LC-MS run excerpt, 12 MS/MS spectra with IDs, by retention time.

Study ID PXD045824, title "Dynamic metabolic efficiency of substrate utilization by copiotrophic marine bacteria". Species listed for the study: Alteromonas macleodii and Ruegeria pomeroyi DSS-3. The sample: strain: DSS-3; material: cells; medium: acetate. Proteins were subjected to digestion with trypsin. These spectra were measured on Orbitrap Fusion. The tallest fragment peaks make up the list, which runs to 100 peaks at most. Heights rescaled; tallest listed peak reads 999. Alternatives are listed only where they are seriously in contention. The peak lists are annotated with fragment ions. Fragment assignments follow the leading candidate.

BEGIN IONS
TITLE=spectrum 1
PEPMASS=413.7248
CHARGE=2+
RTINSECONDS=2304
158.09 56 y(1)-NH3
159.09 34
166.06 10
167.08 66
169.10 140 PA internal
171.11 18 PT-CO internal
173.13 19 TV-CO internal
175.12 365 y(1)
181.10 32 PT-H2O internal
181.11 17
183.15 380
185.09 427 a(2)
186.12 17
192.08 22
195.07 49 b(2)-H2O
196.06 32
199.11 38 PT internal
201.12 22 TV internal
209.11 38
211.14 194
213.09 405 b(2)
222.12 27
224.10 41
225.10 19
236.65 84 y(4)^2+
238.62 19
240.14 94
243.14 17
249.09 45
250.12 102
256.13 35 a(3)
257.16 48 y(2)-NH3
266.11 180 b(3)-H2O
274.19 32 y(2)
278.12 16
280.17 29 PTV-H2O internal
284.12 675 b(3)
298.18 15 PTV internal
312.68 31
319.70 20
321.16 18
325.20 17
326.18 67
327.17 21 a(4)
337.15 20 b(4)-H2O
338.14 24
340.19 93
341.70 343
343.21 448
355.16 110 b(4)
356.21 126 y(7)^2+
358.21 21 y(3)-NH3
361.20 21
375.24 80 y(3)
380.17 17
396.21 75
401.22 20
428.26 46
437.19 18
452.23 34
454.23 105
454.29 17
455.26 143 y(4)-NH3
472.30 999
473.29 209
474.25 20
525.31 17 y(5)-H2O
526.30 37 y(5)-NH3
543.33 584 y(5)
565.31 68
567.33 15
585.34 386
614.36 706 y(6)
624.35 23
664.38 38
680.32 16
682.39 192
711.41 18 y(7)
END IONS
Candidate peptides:
  DPAAPTVR, probability 0.99
Molecular formula: C35H59N11O12
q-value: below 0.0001
Protein match: Uncharacterized protein (SPO1272, Q5LTY8)
Neutral mass: 825.435 Da
Further peaks fit a co-eluting peptide: AAPLEPAR, 2+, precursor 412.73. Ions: b(3) 240.14, y(3) 343.21, y(5) 585.34, y(6) 682.39

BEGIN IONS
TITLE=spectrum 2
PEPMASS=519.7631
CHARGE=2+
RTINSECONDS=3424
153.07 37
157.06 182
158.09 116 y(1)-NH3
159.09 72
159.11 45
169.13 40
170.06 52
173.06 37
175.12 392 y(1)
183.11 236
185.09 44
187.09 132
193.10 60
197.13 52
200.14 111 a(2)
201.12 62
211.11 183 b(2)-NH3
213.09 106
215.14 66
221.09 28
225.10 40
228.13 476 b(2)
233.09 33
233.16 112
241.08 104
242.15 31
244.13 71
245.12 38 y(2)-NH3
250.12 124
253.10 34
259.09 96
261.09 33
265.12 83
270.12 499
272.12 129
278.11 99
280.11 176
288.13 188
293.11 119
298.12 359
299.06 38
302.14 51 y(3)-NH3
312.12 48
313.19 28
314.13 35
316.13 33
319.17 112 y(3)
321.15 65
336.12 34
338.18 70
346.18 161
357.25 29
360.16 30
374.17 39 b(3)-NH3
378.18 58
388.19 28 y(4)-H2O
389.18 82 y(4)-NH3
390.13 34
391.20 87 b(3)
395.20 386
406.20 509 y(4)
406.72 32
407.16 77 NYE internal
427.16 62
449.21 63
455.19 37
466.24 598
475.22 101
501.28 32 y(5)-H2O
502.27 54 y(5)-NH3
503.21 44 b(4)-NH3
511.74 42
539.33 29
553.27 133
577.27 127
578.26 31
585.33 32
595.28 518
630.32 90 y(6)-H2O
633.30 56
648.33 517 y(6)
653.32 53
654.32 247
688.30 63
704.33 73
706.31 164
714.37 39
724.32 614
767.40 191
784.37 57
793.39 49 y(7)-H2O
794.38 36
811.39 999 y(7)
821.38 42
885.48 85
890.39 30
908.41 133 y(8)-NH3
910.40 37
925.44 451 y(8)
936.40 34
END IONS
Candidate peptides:
  INYELSGSR, probability 0.99
Molecular formula: C44H71N13O16
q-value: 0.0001
Protein match: Polyamine ABC transporter, permease protein (SPO3474, Q5LMT8)
Neutral mass: 1037.512 Da
Further peaks fit a co-eluting peptide: EWEEAGYR, 2+, precursor 520.23. Ions: b(2) 316.13, y(2) 338.18, y(3) 395.20, y(4) 466.24, y(5) 595.28, y(6) 724.32, y(7) 910.40

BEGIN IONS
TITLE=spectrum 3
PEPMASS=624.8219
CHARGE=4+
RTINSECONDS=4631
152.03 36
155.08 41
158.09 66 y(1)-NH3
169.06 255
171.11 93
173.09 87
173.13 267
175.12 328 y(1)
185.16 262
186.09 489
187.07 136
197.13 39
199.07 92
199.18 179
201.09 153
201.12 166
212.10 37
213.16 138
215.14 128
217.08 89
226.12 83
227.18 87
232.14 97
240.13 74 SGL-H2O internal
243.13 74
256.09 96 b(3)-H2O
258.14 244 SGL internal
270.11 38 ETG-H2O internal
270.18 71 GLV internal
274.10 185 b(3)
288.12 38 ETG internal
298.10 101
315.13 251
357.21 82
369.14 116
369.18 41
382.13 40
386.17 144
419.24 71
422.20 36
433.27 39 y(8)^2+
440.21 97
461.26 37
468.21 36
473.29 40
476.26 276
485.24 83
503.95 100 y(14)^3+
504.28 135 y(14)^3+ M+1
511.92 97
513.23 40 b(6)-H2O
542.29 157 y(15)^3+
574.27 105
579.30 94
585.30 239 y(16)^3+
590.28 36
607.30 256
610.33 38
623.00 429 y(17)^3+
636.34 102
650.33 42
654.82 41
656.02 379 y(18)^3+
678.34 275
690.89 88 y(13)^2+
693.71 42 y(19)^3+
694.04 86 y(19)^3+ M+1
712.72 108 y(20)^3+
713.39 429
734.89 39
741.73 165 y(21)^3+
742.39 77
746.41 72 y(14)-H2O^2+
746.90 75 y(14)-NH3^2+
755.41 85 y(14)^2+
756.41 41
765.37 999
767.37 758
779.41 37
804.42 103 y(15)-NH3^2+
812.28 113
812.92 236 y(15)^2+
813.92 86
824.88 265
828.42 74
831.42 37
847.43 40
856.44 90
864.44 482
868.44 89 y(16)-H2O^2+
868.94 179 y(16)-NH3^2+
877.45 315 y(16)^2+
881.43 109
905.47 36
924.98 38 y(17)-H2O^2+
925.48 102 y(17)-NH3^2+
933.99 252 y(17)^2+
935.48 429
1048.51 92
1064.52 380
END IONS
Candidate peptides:
  SGESGLVLEDETGNSRPLGGRPLR, probability 0.90
Molecular formula: C103H174N34O38
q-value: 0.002
Protein match: Uncharacterized protein (SPOA0123, Q5LLA3)
Neutral mass: 2495.258 Da
Further peaks fit a co-eluting peptide: GQEAVSAMGPFR, 2+, precursor 625.30. Ions: b(2) 186.09, b(3) 315.13, b(4) 386.17, y(3) 419.24, y(4) 476.26, b(5) 485.24, y(5) 607.30, y(6) 678.34, y(7) 765.37, y(8) 864.44, y(9) 935.48, y(10) 1064.52

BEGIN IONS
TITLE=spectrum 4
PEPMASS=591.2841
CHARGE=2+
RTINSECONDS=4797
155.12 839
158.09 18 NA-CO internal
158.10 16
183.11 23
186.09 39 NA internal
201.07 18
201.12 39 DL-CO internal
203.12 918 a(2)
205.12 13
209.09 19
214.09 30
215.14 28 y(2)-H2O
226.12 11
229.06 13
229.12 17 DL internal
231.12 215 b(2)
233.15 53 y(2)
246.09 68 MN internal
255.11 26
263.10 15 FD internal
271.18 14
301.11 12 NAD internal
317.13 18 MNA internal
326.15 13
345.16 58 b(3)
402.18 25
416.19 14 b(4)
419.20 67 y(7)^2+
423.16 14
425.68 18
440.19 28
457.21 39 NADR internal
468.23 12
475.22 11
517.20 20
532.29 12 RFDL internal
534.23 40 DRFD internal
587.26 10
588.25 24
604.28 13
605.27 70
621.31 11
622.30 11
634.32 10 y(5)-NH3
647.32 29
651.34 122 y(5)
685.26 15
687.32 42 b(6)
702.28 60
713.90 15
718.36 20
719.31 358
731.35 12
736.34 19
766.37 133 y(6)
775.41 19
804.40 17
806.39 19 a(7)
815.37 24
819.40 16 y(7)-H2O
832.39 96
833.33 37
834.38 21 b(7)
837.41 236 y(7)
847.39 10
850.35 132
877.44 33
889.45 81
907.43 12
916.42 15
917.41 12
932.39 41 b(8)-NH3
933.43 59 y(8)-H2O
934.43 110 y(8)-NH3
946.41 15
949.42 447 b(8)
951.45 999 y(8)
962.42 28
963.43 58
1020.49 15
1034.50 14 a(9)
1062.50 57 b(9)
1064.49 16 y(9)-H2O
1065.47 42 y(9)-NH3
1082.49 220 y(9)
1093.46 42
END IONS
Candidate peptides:
  VMNADRFDLT, probability 0.99
Molecular formula: C50H80N14O17S
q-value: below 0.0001
Neutral mass: 1180.554 Da

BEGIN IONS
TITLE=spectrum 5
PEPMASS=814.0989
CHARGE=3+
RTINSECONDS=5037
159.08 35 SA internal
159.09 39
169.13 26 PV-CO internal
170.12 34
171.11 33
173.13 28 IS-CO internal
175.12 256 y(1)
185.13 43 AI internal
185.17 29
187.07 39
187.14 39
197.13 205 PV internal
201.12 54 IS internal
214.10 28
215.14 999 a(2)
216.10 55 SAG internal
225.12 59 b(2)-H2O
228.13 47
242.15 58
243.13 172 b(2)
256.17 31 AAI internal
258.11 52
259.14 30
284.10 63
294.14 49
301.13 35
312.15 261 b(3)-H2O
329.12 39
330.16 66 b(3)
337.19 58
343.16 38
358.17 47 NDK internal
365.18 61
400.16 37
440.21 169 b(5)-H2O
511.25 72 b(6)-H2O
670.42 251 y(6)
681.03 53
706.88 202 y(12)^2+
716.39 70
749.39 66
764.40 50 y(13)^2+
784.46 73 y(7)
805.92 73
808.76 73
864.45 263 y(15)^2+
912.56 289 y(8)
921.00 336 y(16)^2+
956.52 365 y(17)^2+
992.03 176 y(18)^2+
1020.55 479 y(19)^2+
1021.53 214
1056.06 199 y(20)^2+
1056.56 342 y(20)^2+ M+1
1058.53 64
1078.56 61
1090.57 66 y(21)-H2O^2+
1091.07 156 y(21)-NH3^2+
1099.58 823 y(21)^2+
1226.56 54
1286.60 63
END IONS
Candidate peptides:
  EISAGAAITVDRDNDKNPVVSLR, probability 0.99
Molecular formula: C102H174N32O37
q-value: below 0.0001
Protein match: DNA-directed RNA polymerase subunit omega (rpoZ, Q5LNK0)
Neutral mass: 2439.275 Da

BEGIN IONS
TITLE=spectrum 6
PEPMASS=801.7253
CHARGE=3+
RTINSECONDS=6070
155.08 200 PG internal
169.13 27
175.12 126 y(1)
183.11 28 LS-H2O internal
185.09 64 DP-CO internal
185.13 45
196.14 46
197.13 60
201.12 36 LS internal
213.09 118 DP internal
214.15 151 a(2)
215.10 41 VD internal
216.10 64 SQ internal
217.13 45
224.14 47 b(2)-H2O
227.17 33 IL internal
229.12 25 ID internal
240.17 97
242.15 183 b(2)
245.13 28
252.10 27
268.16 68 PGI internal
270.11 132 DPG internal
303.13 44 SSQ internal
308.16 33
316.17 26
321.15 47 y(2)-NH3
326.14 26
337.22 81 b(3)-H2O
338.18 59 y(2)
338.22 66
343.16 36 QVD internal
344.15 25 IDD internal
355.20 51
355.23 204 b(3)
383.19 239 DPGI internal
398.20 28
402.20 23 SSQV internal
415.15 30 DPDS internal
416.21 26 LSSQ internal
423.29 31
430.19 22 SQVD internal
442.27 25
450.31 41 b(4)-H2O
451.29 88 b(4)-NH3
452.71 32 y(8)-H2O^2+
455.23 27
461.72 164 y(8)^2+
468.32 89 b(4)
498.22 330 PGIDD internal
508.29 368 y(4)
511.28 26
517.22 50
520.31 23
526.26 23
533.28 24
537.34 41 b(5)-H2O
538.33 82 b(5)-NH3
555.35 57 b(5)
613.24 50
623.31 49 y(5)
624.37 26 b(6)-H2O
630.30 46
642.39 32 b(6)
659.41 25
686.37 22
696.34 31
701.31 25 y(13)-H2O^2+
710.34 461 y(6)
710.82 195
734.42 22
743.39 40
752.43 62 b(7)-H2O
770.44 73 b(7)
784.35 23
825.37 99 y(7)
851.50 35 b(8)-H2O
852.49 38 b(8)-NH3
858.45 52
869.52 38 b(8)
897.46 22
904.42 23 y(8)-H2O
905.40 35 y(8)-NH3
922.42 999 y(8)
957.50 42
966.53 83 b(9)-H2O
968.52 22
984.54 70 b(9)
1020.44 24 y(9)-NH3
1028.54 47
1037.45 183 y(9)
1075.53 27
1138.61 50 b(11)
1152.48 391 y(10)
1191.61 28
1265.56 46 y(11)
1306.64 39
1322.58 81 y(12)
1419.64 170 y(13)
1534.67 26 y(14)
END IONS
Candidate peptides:
  QILLSSQVDPGIDDPDSDGIYR, probability 0.99
Molecular formula: C103H163N27O39
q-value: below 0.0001
Protein match: Lon protease (lon, Q5LQ83)
Neutral mass: 2402.154 Da
Further peaks fit a co-eluting peptide: LAIDYAVNNAGIVDR, 2+, precursor 802.43. Ions: b(2) 185.13, y(8) 858.45, y(10) 1028.54, y(11) 1191.61, y(12) 1306.64

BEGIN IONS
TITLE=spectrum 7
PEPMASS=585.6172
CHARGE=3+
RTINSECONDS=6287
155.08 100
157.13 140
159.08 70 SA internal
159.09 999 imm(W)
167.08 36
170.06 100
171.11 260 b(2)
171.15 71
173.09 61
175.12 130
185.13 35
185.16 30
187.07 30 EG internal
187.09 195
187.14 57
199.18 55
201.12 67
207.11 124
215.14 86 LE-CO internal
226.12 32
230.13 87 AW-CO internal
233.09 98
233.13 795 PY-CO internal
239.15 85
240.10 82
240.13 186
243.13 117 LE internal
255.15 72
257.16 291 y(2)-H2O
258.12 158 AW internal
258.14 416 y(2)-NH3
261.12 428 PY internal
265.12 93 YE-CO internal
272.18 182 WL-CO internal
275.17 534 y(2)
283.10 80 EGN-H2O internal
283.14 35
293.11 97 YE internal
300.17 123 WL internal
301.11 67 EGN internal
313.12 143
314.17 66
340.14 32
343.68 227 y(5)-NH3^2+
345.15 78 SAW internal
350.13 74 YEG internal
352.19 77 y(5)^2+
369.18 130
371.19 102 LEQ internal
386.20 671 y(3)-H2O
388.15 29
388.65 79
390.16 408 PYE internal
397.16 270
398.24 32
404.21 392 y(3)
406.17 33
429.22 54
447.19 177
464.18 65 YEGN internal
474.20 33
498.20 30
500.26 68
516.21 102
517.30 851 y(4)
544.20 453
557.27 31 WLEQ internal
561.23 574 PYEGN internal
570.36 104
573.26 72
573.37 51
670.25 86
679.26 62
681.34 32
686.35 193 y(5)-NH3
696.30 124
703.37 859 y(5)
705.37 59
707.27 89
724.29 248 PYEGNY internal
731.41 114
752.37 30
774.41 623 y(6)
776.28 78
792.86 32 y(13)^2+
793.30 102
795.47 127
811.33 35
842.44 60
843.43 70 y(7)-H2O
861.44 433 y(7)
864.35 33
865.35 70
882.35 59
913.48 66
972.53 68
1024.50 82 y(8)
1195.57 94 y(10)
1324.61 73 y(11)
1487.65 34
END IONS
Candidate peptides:
  GIPYEGNYSAWLEQK, probability 0.99
Molecular formula: C81H115N19O25
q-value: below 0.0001
Protein match: Energy-dependent translational throttle protein EttA (ettA, Q5LW96)
Neutral mass: 1753.830 Da

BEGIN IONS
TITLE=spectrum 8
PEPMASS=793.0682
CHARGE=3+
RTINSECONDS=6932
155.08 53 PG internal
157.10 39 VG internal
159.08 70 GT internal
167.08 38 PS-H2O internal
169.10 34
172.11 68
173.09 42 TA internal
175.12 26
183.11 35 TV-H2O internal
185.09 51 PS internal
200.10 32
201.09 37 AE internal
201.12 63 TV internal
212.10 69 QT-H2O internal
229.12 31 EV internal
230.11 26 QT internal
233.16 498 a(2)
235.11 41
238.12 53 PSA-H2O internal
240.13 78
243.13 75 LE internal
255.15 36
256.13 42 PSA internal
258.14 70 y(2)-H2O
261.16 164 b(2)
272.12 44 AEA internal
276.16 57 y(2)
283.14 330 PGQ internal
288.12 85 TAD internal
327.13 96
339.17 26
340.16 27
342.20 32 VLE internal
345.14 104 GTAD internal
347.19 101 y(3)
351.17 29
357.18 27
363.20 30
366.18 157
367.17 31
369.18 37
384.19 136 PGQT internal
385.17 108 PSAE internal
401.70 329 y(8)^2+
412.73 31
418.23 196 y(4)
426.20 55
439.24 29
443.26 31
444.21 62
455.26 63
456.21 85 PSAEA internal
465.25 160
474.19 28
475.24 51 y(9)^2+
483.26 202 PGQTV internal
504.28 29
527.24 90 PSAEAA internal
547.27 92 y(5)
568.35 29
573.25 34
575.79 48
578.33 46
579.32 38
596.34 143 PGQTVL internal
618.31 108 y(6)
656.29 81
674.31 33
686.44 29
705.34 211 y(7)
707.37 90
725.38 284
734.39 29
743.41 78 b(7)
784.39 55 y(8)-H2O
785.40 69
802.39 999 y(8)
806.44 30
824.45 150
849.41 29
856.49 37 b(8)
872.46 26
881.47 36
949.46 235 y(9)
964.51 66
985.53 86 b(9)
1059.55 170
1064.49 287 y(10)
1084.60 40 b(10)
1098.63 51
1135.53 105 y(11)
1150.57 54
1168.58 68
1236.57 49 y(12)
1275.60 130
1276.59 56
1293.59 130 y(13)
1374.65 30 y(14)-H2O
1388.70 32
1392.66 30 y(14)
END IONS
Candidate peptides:
  FLPGQTVLEVGTADFPSAEAAEK, probability 0.99
Molecular formula: C107H165N25O36
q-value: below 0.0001
Protein match: NifU domain protein (SPO0382, Q5LXH0)
Neutral mass: 2376.183 Da

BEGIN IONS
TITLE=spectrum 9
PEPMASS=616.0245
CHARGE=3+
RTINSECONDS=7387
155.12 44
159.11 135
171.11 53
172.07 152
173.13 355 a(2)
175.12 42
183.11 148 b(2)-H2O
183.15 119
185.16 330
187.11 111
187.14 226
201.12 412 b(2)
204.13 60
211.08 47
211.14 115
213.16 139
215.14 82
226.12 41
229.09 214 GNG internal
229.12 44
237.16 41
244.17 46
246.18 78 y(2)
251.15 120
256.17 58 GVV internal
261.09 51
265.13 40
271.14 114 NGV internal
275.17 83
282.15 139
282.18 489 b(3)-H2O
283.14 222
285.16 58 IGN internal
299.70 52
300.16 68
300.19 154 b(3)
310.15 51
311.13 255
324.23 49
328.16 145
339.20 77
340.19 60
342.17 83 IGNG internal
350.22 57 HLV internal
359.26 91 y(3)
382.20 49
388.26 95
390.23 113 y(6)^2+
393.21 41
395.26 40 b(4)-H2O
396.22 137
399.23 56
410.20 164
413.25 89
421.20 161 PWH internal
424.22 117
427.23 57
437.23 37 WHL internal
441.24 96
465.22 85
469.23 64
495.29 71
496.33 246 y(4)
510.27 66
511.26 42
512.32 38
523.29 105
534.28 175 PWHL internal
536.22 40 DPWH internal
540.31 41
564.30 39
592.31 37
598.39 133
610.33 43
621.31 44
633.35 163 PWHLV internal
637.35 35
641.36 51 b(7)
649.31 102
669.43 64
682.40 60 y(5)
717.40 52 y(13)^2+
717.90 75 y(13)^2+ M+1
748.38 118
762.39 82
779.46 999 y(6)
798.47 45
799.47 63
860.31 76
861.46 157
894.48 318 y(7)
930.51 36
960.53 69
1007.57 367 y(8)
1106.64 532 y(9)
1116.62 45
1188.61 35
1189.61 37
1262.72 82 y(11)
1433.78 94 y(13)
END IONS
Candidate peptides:
  LSVIGNGVVLDPWHLVK, probability 0.99
Molecular formula: C87H140N22O22
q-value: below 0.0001
Protein match: Adenylosuccinate synthetase (purA, Q5LTU4)
Neutral mass: 1845.052 Da
Further peaks fit a co-eluting peptide: TIETPLEEMEAPILAGK, 3+, precursor 614.66. Ions: y(2) 204.13, b(2) 215.14, y(3) 275.17, y(4) 388.26, y(6) 598.39, y(7) 669.43, y(8) 798.47

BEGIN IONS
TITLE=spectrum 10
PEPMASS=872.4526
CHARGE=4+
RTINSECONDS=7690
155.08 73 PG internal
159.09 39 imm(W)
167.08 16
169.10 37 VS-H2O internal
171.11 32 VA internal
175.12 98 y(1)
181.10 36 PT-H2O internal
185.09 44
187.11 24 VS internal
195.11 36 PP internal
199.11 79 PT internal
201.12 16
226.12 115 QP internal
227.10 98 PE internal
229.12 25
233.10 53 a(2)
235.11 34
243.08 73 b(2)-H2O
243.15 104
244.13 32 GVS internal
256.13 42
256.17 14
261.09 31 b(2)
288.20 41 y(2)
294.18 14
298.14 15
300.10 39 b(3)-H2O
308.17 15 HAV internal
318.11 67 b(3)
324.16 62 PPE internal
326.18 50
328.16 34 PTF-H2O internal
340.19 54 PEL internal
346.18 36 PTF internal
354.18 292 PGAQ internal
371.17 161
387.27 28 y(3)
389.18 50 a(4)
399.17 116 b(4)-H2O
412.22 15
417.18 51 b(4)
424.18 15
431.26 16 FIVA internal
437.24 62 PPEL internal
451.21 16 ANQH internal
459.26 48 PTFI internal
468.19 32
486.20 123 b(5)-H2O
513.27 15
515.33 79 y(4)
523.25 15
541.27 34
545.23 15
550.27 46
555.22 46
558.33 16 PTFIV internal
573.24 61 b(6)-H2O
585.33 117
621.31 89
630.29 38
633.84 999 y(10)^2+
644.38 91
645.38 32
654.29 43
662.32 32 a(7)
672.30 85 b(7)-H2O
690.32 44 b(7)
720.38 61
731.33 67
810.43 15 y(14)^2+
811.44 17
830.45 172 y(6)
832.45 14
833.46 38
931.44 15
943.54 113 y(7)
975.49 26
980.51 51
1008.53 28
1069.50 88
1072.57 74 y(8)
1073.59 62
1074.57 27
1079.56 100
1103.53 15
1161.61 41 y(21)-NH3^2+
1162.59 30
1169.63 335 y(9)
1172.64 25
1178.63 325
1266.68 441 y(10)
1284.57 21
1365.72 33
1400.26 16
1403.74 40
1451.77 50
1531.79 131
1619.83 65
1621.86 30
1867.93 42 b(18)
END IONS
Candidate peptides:
  EMGVSSVPTFIVANQHAVPGAQPPELWEQVIR, probability 0.90
Molecular formula: C157H244N42O46S
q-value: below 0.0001
Protein match: DSBA-like thioredoxin family protein (SPO2070, Q5LRQ5)
Neutral mass: 3485.781 Da

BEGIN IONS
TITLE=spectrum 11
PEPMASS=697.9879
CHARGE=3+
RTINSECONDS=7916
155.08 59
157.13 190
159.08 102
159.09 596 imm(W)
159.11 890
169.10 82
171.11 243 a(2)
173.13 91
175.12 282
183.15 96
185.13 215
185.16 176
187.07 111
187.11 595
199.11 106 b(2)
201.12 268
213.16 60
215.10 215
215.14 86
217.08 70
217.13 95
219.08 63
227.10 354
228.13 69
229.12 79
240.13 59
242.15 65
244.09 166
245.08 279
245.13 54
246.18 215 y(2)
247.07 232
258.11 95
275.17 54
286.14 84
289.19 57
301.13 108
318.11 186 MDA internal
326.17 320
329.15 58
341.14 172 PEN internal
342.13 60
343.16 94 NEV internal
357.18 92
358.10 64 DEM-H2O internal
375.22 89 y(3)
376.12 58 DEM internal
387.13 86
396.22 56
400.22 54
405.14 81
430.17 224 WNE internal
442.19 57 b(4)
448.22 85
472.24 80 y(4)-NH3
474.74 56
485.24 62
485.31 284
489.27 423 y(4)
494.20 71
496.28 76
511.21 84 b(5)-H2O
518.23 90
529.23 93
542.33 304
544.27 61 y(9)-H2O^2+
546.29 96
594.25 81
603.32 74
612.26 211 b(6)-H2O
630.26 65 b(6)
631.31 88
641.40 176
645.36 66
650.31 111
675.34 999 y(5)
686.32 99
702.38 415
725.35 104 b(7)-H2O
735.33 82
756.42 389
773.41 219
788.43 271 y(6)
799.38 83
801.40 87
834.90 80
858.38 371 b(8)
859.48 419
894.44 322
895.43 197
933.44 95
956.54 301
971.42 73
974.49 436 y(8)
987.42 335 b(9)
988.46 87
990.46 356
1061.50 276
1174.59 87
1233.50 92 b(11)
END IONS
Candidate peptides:
  TPENSTLDEMDALWNEVK, probability 0.99
Molecular formula: C89H138N22O34S
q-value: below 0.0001
Protein match: Nucleoside triphosphate pyrophosphohydrolase (SPO2469, Q5LQL9)
Neutral mass: 2090.942 Da
Further peaks fit a co-eluting peptide: SVSMADLIVLAGC[Carbamidomethyl]AGVEQAAK, 3+, precursor 697.36. Ions: b(2) 187.11, y(3) 289.19, y(5) 546.29, y(8) 773.41, y(10) 990.46, y(11) 1061.50, y(12) 1174.59

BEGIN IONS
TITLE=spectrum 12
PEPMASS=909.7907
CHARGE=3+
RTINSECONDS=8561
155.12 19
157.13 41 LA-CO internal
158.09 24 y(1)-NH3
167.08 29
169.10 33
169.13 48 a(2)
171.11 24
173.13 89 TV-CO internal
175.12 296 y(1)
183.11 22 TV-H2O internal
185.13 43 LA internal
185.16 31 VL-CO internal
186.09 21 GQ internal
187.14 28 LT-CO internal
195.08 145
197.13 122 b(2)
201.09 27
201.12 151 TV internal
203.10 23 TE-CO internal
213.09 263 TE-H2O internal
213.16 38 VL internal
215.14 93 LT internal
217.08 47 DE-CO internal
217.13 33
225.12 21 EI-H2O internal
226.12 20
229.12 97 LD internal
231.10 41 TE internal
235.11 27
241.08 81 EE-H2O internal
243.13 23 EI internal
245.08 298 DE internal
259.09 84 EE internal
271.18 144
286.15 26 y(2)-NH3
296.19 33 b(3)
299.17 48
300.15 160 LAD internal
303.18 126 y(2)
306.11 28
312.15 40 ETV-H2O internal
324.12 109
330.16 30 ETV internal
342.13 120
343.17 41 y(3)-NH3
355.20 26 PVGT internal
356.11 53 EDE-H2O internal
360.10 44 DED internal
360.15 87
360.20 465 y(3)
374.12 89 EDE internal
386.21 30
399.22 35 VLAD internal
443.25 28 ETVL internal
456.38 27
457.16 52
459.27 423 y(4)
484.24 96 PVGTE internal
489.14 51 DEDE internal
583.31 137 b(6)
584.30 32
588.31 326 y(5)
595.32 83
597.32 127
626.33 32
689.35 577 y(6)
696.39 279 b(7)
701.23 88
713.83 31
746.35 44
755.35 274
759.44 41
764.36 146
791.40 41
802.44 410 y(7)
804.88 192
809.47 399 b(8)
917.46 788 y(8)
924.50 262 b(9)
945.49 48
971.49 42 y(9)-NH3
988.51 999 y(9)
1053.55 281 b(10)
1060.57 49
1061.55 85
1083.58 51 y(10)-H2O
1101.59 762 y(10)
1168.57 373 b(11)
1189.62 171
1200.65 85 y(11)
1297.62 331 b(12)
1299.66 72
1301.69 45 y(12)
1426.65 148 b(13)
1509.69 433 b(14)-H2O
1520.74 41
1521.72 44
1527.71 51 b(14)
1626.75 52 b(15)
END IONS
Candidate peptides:
  VPVGTEILDEDEETVLADLTEVGQR, probability 0.95
Molecular formula: C116H191N29O46
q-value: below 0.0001
Protein match: GTPase Obg (obg, Q5LRY4)
Neutral mass: 2726.350 Da